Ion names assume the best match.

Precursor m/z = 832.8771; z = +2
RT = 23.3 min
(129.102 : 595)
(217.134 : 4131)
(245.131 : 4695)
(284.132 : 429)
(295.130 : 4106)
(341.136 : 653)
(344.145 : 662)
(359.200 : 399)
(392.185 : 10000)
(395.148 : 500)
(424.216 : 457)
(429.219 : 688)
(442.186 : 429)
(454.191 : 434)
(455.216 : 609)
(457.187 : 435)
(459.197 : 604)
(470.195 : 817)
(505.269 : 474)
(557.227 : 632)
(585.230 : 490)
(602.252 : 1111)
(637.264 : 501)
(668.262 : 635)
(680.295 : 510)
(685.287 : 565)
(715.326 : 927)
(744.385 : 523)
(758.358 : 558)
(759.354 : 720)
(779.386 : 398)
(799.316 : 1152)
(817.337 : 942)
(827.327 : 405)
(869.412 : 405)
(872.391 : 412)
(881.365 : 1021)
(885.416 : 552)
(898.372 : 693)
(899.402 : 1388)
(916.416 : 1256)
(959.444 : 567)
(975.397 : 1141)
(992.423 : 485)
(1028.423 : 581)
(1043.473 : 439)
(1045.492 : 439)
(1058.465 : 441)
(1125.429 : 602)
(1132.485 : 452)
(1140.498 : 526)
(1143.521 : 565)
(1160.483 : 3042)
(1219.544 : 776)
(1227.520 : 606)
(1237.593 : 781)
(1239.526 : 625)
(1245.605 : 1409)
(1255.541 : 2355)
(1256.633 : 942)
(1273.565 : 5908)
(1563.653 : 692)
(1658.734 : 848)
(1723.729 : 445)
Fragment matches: y2 +FE (295.130), y3 +P (392.185), y4 +I (505.269), b5 (602.252), b7 +SQ (817.337), b8 +V (916.416), b10 +ED (1160.483), b11 +I (1273.565), b13^2 +PF (759.354), y8-NH3 (959.444), y9-H2O (1045.492), b4-H2O (470.195), b5-NH3 (585.230), b7-H2O (799.316), b8-NH3 (899.402), b9-NH3 (1028.423), b11-H2O (1255.541), a10 (1132.485), internal PF-CO (217.134), internal PF (245.131), internal VED (344.145), internal NSQV (429.219), internal EDIP (455.216)
Hits:
#1 DDKENSQVEDIPFE - 0.99
Molecular formula: C70H105N17O30
Theoretical neutral mass: 1663.7213 Da
Error: +11.0 ppm
Intensity explained: 65%
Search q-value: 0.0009
Protein match: Integral membrane protein GPR180 (GPR180, Q86V85)
Order not fixed by the main ion series: D1-N5, S6-Q7, E9-D10

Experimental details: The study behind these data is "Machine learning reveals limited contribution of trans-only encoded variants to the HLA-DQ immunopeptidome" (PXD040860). The origin of the sample is Homo sapiens. The sample: run type: fraction series; strain: IHW09063; material: HLA-homozygous B lymphoblastoid cells; medium: RPMI with 15% fetal bovine serum and sodium pyruvate; extract: HLA-DQ-bound peptides (SPVL3 antibody affinity eluate); fraction: RP-HPLC fraction 20. Digestion enzyme: none used. The instrument was TripleTOF 5600.